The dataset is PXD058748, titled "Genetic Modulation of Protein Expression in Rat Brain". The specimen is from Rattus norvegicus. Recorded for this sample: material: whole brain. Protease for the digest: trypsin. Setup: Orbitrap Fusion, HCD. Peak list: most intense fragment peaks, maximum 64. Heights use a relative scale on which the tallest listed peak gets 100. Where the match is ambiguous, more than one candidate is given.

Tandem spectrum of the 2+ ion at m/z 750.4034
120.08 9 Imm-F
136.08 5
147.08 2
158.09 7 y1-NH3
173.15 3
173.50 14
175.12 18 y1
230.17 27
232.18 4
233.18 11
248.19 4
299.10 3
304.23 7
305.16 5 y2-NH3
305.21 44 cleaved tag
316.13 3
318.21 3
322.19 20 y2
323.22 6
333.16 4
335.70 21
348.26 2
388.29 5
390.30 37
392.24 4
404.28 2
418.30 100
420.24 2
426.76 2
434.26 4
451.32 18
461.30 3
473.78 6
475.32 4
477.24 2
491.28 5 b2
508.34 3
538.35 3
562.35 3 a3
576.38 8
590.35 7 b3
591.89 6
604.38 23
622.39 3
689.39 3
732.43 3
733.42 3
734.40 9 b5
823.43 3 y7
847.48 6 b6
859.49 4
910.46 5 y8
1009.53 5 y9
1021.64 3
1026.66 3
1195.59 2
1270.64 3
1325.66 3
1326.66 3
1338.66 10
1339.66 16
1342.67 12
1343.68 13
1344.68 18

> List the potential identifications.
[TMTpro]-GEVSGLTTEFR
Reliability: confident